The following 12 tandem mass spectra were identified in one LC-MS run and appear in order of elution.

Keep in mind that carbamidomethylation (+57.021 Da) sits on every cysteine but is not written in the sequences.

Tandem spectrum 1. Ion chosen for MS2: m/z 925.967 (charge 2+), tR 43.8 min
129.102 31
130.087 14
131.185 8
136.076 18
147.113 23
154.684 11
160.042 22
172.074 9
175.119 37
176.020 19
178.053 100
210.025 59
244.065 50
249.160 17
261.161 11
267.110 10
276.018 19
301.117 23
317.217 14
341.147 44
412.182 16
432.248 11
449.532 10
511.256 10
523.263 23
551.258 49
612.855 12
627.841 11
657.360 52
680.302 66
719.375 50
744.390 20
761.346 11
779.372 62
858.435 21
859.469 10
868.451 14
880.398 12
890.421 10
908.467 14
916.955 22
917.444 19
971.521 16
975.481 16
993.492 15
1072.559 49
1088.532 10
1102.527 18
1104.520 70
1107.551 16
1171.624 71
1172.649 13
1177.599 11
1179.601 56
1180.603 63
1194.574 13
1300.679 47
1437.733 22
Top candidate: DGQLHEVTINSPQDAVK (high)
Monoisotopic mass: 1849.9170 Da
Matched peaks:
y1-H2O: 129.10
y1-NH3: 130.09
y1: 147.11
internal HE: 267.11
b3: 301.12
y3: 317.22
internal PQD: 341.15
internal PQDA: 412.18
y4: 432.25
internal PQDAV: 511.26
a5: 523.26
b5: 551.26
y6: 657.36
b6: 680.30
y13^2: 719.38
y7: 744.39
b7-H2O: 761.35
b7: 779.37
y8: 858.44
y16^2: 868.45
prec-H2O^2: 916.96
prec-NH3^2: 917.44
y9: 971.52
b9-H2O: 975.48
b9: 993.49
y10: 1072.56
b10: 1107.55
y11: 1171.62
b11: 1194.57
y12: 1300.68
y13: 1437.73

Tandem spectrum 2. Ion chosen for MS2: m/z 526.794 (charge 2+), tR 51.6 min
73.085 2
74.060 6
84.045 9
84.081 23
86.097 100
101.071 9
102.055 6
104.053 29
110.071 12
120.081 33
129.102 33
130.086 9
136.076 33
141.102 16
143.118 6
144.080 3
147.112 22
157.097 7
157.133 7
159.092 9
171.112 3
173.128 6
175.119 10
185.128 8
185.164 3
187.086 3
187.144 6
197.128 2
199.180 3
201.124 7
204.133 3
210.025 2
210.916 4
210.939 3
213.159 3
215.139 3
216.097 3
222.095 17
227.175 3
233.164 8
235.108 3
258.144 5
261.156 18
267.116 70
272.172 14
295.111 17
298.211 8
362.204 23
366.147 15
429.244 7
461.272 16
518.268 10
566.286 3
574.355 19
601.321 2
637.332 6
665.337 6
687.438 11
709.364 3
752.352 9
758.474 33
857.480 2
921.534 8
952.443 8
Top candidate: MYAIIVTGGK (high)
Monoisotopic mass: 1051.5736 Da
Matched peaks:
immonium T: 74.06
immonium K-NH3: 84.08
immonium L/I: 86.10
immonium M: 104.05
y1-H2O: 129.10
y1-NH3: 130.09
immonium Y: 136.08
y1: 147.11
internal AI-CO: 157.13
internal VT-CO: 173.13
internal AI: 185.13
internal IV-CO: 185.16
internal II-CO: 199.18
internal VT: 201.12
y2: 204.13
internal IV: 213.16
internal TGG: 216.10
internal II: 227.18
internal YA: 235.11
internal VTG: 258.14
y3: 261.16
a2: 267.12
b2: 295.11
internal AII: 298.21
y4: 362.20
b3: 366.15
y5: 461.27
y6: 574.36
y7: 687.44
y8: 758.47
y9: 921.53

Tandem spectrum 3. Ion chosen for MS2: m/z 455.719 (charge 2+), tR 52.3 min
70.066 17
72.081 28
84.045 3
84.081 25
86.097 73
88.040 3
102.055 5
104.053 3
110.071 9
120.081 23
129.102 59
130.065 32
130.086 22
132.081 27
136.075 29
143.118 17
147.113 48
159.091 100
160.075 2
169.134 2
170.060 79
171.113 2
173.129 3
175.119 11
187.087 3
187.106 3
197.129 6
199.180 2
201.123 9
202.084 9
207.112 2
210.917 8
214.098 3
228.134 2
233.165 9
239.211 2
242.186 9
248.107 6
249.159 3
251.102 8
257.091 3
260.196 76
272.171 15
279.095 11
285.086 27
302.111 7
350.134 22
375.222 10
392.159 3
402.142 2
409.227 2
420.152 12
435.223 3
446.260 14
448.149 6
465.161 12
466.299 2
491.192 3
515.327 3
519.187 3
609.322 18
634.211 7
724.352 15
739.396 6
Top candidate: WDYADLK (high)
Monoisotopic mass: 909.4232 Da
Matched peaks:
immonium K-NH3: 84.08
immonium L/I: 86.10
immonium D: 88.04
y1-H2O: 129.10
y1-NH3: 130.09
immonium Y: 136.08
y1: 147.11
immonium W: 159.09
y2-H2O: 242.19
internal DY-CO: 251.10
y2: 260.20
internal DY: 279.10
b2: 302.11
internal DYA: 350.13
y3: 375.22
y4: 446.26
internal DYAD: 465.16
y5: 609.32
y6: 724.35

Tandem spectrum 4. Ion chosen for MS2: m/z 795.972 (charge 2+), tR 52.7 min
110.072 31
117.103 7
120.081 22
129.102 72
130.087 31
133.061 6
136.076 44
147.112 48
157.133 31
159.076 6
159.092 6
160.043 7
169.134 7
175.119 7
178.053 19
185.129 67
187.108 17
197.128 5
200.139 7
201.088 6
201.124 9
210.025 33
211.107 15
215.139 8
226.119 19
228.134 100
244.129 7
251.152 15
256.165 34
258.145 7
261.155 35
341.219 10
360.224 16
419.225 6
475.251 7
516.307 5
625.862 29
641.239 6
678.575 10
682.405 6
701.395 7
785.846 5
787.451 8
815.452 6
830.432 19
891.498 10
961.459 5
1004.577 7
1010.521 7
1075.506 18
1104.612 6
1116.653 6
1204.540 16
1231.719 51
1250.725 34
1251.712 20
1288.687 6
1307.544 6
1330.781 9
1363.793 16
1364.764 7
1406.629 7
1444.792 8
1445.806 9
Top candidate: VQLPVRPGLGVDVNK (fairly high)
Monoisotopic mass: 1589.9253 Da
Matched peaks:
y1-H2O: 129.10
y1-NH3: 130.09
y1: 147.11
a2: 200.14
b2-NH3: 211.11
b2: 228.13
y2-NH3: 244.13
y2: 261.16
b3: 341.22
y3: 360.22
y4: 475.25
y12^2: 625.86
y13^2: 682.41
prec-NH3^2: 787.45
b12: 1231.72
y12: 1250.73
b13: 1330.78
y13: 1363.79

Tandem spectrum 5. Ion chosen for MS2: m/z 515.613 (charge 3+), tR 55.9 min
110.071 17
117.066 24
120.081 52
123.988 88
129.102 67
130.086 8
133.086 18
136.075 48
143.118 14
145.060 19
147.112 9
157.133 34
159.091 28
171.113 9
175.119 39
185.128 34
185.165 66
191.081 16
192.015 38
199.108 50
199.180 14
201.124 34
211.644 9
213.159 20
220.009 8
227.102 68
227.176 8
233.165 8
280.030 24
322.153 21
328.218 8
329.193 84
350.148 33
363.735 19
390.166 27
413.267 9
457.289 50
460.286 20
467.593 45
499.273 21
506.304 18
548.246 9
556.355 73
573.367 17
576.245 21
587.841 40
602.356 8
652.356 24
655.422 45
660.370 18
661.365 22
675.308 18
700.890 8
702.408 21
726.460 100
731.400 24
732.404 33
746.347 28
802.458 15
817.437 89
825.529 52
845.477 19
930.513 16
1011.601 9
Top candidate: GSPEYWVAVVKPGR (high)
Monoisotopic mass: 1543.8147 Da
Matched peaks:
a2: 117.07
immonium Y: 136.08
b2: 145.06
immonium W: 159.09
y1: 175.12
y6^2: 328.22
y3: 329.19
y7^2: 363.74
internal PEY: 390.17
y8^2: 413.27
y4: 457.29
y12^3: 467.59
y9^2: 506.30
y5: 556.36
internal PEYW: 576.25
y10^2: 587.84
y11^2: 652.36
y6: 655.42
internal PEYWV: 675.31
y12^2: 700.89
y7: 726.46
internal PEYWVA: 746.35
y8: 825.53
y9: 1011.60
Apparently also in the isolation window: VLDELTLAR, charge 2, m/z 515.30; its peaks: b2 213.16, y4 460.29, y5 573.37, y6 702.41, y7 817.44

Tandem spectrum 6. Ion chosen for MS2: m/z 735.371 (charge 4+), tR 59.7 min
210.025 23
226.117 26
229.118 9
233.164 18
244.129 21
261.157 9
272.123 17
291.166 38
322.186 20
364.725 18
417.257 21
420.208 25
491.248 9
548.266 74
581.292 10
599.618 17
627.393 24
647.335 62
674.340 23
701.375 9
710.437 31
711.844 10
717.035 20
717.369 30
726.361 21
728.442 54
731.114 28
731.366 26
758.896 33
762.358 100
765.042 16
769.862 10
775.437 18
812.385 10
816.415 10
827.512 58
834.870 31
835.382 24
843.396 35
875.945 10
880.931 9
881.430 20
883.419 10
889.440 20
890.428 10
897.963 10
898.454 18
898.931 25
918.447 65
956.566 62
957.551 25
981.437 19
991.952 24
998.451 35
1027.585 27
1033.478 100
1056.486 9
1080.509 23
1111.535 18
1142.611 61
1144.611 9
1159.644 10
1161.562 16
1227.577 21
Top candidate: FLRPITVEADKMDNFKDGVDVGAEGSK (high)
Monoisotopic mass: 2937.4542 Da
Matched peaks:
internal VE: 229.12
a2: 233.16
internal DK: 244.13
b2: 261.16
internal DGV: 272.12
y3: 291.17
b6^2: 364.73
b3: 417.26
y4: 420.21
y5: 491.25
y6: 548.27
y12^2: 581.29
y17^3: 599.62
b5: 627.39
y7: 647.34
b17^3: 674.34
b12^2: 701.38
b6-H2O: 710.44
y14^2: 711.84
b19^3: 726.36
b6: 728.44
prec-NH3^4: 731.11
prec-NH3^4 isotope: 731.37
b13^2: 758.90
y8: 762.36
b7: 827.51
y16^2: 834.87
b15-NH3^2: 880.93
b15^2: 889.44
y17-NH3^2: 890.43
y17^2: 898.93
y10: 918.45
b8: 956.57
y19^2: 991.95
b9: 1027.59
y11: 1033.48
y20^2: 1056.49
b10: 1142.61
y12: 1161.56

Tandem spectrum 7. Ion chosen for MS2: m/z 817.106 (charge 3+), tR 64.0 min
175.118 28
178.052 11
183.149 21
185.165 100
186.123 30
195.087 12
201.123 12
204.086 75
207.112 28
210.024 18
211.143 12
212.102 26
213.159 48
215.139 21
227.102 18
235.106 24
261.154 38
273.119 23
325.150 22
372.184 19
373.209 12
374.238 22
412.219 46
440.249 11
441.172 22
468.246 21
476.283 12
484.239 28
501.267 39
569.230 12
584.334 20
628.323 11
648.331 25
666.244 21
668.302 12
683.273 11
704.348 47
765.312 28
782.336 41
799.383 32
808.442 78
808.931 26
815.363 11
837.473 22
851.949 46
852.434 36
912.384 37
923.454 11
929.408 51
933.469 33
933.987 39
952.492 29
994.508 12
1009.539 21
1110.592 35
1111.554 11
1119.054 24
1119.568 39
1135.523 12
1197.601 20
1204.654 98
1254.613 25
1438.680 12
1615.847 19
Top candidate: VLTGNVYSPEGKPLADGYTIINK (fairly high)
Monoisotopic mass: 2448.2900 Da
Matched peaks:
a2: 185.17
b2: 213.16
y2: 261.15
internal TGN: 273.12
internal TGNV: 372.18
y3: 374.24
b5-NH3: 468.25
b6: 584.33
y7: 808.44
y16^2: 851.95
y17^2: 933.47
y9: 994.51
y21^2: 1119.05
y11: 1204.65
y15: 1615.85

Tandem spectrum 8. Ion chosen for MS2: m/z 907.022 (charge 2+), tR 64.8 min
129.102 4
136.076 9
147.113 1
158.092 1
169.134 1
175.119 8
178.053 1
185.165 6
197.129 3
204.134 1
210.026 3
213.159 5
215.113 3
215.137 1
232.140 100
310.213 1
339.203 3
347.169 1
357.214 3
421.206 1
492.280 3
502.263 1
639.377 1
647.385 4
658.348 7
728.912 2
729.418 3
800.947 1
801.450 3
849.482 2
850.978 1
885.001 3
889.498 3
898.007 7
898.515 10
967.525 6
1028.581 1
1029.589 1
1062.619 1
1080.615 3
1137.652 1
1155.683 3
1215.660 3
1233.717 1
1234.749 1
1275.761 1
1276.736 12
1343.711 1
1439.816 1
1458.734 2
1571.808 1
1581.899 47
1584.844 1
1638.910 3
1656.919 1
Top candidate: LVGSYPVIGIRPTIDGR (fairly high)
Monoisotopic mass: 1812.0258 Da
Matched peaks:
immonium Y: 136.08
y1-NH3: 158.09
internal PV-CO: 169.13
y1: 175.12
a2: 185.17
internal PV: 197.13
b2: 213.16
y2-NH3: 215.11
internal TI: 215.14
y2: 232.14
internal PVI: 310.21
b4-H2O: 339.20
y3: 347.17
b4: 357.21
b5-H2O: 502.26
y12^2: 647.39
y6: 658.35
y13^2: 728.91
y15^2: 800.95
prec-H2O^2: 898.01
prec-NH3^2: 898.52
y9-NH3: 967.53
y10-NH3: 1080.62
b11: 1155.68
b12-H2O: 1234.75
y12-H2O: 1275.76
y12-NH3: 1276.74
y13-NH3: 1439.82
b15: 1581.90
b16: 1638.91

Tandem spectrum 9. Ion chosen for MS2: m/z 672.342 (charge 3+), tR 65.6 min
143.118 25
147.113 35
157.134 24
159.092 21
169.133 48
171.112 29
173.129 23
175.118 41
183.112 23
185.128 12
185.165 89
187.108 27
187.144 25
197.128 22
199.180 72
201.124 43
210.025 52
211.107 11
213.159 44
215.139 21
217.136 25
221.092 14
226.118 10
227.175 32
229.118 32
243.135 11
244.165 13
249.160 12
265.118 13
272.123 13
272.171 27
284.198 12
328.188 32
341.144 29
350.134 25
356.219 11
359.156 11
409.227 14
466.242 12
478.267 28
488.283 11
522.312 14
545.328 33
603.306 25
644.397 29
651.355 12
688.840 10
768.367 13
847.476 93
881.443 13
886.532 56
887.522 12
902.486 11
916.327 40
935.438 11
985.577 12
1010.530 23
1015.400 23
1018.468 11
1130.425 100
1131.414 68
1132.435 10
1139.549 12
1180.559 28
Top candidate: LIEVEYEEYPVEIHPR (high)
Monoisotopic mass: 2014.0048 Da
Matched peaks:
y1: 175.12
a2: 199.18
b2: 227.18
y2: 272.17
b3: 356.22
y3: 409.23
y4: 522.31
y5: 651.36
y7: 847.48
y8: 1010.53

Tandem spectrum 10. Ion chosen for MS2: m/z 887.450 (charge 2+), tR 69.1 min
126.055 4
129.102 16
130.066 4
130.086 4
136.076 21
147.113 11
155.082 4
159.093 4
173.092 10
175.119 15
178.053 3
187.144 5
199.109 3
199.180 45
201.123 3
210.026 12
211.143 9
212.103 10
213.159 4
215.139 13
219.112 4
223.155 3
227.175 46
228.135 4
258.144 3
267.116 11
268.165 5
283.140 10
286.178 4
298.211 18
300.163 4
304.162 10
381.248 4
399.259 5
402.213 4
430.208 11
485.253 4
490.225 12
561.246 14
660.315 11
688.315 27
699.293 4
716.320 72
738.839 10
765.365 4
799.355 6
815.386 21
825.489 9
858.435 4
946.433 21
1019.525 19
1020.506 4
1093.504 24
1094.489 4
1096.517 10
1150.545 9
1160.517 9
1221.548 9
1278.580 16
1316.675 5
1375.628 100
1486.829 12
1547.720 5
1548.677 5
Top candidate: LIATPGGAFMVPEGEER (high)
Monoisotopic mass: 1772.8767 Da
Matched peaks:
internal PG: 155.08
internal AT: 173.09
y1: 175.12
internal TP: 199.11
a2: 199.18
internal PGG: 212.10
internal AF: 219.11
b2: 227.18
internal PGGA: 283.14
b3: 298.21
y2: 304.16
b4-H2O: 381.25
b4: 399.26
internal PGGAF: 430.21
y4: 490.23
internal PGGAFM: 561.25
y13^2: 688.32
y6-NH3: 699.29
y6: 716.32
y14^2: 738.84
y15-H2O^2: 765.37
y7: 815.39
y8: 946.43
y9: 1093.50
y11: 1221.55
y12: 1278.58
y13: 1375.63
y15: 1547.72

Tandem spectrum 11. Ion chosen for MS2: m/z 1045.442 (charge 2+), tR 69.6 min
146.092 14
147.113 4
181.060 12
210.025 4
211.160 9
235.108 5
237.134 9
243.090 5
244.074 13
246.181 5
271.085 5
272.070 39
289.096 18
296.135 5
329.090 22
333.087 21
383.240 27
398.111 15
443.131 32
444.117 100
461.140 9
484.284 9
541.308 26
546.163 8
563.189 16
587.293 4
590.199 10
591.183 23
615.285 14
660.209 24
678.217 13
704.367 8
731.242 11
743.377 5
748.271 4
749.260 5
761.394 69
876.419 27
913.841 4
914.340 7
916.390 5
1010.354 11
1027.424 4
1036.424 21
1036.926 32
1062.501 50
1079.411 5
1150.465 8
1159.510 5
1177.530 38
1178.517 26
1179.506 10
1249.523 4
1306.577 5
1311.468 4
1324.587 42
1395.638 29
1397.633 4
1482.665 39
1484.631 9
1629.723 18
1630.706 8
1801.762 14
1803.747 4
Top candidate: QCGDFSAFDWDGYGTHVK (high)
Monoisotopic mass: 2088.8636 Da
Matched peaks:
y1: 147.11
internal FS: 235.11
internal HV: 237.13
y2: 246.18
b2-H2O: 271.09
b2-NH3: 272.07
b2: 289.10
internal GTH: 296.14
b3-NH3: 329.09
internal CGD: 333.09
y3: 383.24
b4-H2O: 443.13
b4-NH3: 444.12
b4: 461.14
y4: 484.28
y5: 541.31
b5-H2O: 590.20
b5-NH3: 591.18
b6-NH3: 678.22
y6: 704.37
y7-H2O: 743.38
b7-H2O: 748.27
b7-NH3: 749.26
y7: 761.39
y8: 876.42
b16-H2O^2: 913.84
b16-NH3^2: 914.34
b9-H2O: 1010.35
prec-H2O^2: 1036.42
prec-NH3^2: 1036.93
y9: 1062.50
y10-H2O: 1159.51
y10: 1177.53
y11-H2O: 1306.58
b11-H2O: 1311.47
y11: 1324.59
y12: 1395.64
y13: 1482.67
y14: 1629.72
y16: 1801.76

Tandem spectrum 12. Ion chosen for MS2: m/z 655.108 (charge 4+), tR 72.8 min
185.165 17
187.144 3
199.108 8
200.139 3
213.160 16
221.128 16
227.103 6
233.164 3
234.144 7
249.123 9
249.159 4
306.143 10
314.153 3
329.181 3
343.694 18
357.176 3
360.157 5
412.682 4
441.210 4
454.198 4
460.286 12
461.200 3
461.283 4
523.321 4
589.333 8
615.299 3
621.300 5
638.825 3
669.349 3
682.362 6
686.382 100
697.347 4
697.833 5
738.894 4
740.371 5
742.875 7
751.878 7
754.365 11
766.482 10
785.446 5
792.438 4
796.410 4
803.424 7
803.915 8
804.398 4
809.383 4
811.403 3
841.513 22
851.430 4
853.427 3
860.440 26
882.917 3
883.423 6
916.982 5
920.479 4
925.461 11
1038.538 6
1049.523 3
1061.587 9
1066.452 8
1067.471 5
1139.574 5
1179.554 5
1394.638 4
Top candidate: IVLNTISYHGHGAIENIVPELTAR (fairly high)
Monoisotopic mass: 2616.4024 Da
Matched peaks:
a2: 185.17
internal PE-CO: 199.11
b2: 213.16
internal PE: 227.10
internal LNT: 329.18
y6^2: 343.69
internal IEN: 357.18
y4: 460.29
b5-H2O: 523.32
y5: 589.33
y6-NH3: 669.35
b13^2: 682.36
y6: 686.38
b14^2: 738.89
y7: 785.45
b15^2: 803.42
b16-H2O^2: 851.43
b16^2: 860.44
b17^2: 916.98

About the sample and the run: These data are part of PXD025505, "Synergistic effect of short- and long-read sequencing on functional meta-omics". Proteins co-extracted from frozen feces (Qiagen AllPrep, APP buffer precipitation); 1 µg run into one SDS gel band, in-gel reduction, alkylation and trypsin digestion; nanoLC-MS/MS with a 120 min gradient on a Q Exactive HF, data-dependent top-10. Conditions of this sample: organism: human gut metagenome; material: feces; clinical group: healthy; extract: protein fraction from sequential DNA/RNA/protein extraction, in-gel tryptic digest. The protease used was trypsin. Measured on Q Exactive HF.